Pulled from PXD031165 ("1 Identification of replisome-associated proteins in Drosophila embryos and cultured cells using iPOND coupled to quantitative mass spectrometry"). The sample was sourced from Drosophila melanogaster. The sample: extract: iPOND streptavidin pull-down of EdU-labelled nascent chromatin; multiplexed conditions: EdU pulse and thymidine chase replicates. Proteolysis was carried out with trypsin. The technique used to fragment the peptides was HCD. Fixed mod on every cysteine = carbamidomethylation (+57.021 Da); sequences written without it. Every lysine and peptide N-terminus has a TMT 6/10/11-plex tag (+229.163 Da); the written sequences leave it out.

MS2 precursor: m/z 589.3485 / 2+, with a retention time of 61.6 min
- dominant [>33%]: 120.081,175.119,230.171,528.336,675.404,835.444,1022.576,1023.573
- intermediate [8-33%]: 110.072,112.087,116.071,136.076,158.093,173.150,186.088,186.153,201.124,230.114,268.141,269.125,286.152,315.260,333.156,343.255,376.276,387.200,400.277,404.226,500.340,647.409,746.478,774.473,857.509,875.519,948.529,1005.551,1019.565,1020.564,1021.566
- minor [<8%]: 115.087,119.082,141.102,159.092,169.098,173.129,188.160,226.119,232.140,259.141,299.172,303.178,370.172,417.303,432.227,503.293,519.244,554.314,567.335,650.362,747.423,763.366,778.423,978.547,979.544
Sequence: LGQFVTQR
Confidence: very strong, 99%
Modifications: only the fixed ones
Formula: C50[13C]4H89N14[15N]O14
Calculated mass: 1176.6818 Da
Mass error: +0.6 ppm
Intensity explained: 62%
Observed mass: 1176.682 Da
Order not fixed by the main ion series: none
Peak annotations:
ion	m/z
y1	175.119
y2	303.178
y3	404.226
y4	503.293
y5	650.362
y6	778.423
y7	835.444
b1	343.255
b2	400.277
b3	528.336
b4	675.404
b5	774.473
b6	875.519
y1-NH3	158.093
y2-NH3	286.152
y3-NH3	387.200
b6-H2O	857.509
a1	315.260
a3	500.340
a4	647.409
a5	746.478
internal-VT-CO	173.129
internal-GQ	186.088
internal-VT	201.124
internal-TQ	230.114
internal-GQF	333.156
internal-GQFV	432.227
Imm-R-NH3	112.087
Imm-F	120.081
whole tag	230.171